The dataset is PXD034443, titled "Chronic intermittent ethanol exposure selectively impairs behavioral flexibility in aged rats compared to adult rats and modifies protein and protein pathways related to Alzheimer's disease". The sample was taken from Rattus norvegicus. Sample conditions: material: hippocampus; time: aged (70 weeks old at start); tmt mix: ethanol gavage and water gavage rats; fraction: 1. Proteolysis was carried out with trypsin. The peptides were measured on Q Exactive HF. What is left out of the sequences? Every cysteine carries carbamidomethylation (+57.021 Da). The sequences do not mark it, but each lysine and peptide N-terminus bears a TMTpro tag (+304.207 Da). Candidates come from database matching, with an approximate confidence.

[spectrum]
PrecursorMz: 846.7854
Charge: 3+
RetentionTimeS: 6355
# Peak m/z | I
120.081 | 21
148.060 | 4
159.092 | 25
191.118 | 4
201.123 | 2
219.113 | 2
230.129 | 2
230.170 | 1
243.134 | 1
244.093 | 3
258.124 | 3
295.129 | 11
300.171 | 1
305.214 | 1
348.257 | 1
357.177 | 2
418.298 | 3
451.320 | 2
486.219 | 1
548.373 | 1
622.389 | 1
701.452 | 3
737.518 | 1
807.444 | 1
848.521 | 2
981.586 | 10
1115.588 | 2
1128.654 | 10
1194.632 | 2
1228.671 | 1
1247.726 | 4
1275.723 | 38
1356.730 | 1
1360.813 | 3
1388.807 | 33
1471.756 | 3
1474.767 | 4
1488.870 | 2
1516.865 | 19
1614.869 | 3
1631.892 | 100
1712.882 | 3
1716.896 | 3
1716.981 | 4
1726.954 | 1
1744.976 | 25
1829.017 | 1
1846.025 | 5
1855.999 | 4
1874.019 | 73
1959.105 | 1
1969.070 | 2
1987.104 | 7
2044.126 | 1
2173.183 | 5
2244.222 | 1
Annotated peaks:
120.081  imm F
148.060  y1
159.092  imm W
191.118  AF-CO internal
219.113  AF internal
230.129  WA-CO internal
243.134  IE internal
244.093  QD internal
258.124  WA internal
295.129  y2
300.171  IW internal
305.214  whole tag
357.177  IQD internal
486.219  QDIE internal
737.518  b1
807.444  b8-H2O^2
981.586  b3
1128.654  b4
1247.726  a5
1275.723  b5
1360.813  a6
1388.807  b6
1488.870  a7
1516.865  b7
1614.869  b8-NH3
1631.892  b8
1716.981  a9
1726.954  b9-H2O
1744.976  b9
1846.025  a10
1855.999  b10-H2O
1874.019  b10
1959.105  a11
1987.104  b11
2173.183  b12
2244.222  b13
Possible peptides: {"KEDFFIQDIEIWAFE": "very high"}
PTMs: only the fixed ones
Chemical formula: C109[13C]14H178N20[15N]4O33
Theoretical neutral mass: 2537.3339 Da
Error: +0.2 ppm
Share of listed intensity explained: 92%
Bonds covered: 13 of 14
Protein: Oxidation resistance protein 1 (Oxr1, Q4V8B0)
Residues: 825-839
Organism: Rattus norvegicus
Precursor neutral mass: 2537.334 Da
Residues the ladder does not order: E2-D3